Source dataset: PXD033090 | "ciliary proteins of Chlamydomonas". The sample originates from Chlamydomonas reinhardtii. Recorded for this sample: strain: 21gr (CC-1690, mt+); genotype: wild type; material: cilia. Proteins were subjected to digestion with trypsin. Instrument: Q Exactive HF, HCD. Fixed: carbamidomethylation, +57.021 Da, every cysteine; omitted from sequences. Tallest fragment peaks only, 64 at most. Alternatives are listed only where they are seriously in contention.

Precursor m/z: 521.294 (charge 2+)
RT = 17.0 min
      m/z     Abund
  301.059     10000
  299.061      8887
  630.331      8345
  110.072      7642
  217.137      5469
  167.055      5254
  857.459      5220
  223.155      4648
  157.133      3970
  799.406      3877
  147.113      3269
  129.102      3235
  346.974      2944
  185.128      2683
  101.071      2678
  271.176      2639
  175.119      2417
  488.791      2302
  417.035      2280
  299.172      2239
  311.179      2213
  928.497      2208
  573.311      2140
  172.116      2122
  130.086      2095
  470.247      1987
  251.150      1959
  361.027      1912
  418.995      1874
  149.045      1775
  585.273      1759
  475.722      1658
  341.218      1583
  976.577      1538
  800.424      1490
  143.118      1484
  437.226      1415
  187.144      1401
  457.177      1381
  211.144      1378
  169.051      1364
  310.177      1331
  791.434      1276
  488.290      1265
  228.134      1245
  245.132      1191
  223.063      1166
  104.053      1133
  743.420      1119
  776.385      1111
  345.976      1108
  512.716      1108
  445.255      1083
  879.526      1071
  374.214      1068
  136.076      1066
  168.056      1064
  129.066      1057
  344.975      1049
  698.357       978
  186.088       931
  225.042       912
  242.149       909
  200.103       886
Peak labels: 157.133 (a2), 175.119 (y1), 185.128 (b2), 186.088 (internal AGG), 200.103 (internal GAA), 228.134 (internal GGL), 242.149 (b3), 271.176 (a4), 299.172 (b4), 374.214 (y4), 445.255 (y5), 573.311 (y7), 630.331 (y8), 743.420 (y9), 857.459 (y11), 928.497 (y12)
Call: IAGGLGGAAGAAR
Match confidence: 0.99
Not ruled out: -
Modified residues: none
Formula: C43H76N16O14
Intensity explained: 26%
Cleavages seen: 9 of 12
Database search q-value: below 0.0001
From protein: Tyrosine specific protein phosphatases domain-containing protein (CHLRE_07g325724v5, A0A2K3DJD8)
Residues: 706-718
Species: Chlamydomonas reinhardtii
Precursor neutral mass: 1040.573 Da
Order taken from the database: G7-A8, G10-A12